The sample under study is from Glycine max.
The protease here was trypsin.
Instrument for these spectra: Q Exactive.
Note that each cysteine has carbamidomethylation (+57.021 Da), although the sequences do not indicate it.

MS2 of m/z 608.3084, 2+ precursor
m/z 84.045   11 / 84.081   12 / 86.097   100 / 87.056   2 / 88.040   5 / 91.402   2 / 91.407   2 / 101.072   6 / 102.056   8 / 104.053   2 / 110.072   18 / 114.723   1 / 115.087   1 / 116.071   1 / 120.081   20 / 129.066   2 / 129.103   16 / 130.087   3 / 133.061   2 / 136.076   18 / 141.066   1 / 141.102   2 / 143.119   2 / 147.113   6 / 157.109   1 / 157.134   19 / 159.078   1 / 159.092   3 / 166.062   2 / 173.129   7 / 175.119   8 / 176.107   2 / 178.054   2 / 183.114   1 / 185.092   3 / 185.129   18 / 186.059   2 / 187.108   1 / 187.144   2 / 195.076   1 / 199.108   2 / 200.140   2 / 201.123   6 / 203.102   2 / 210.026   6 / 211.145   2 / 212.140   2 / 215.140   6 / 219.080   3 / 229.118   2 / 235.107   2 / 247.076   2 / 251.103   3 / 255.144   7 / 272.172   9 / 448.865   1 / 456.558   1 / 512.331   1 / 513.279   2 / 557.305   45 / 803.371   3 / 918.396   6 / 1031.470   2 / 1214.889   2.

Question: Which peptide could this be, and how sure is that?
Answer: IAIDMDPSTPR (99%)

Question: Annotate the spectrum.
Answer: 86.097 imm(L/I), 88.040 imm(D), 104.053 imm(M), 157.109 y1-18, 157.134 a2, 175.119 y1, 185.092 internal-PS, 185.129 b2, 199.108 internal-TP, 201.123 internal-ID-28, 219.080 internal-DM-28, 229.118 internal-ID, 247.076 internal-DM, 255.144 y2-17, 272.172 y2, 557.305 y5, 803.371 y7, 918.396 y8

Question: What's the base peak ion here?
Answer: m/z 86.097 is labelled imm(L/I), which refers to the immonium ion of leucine or isoleucine.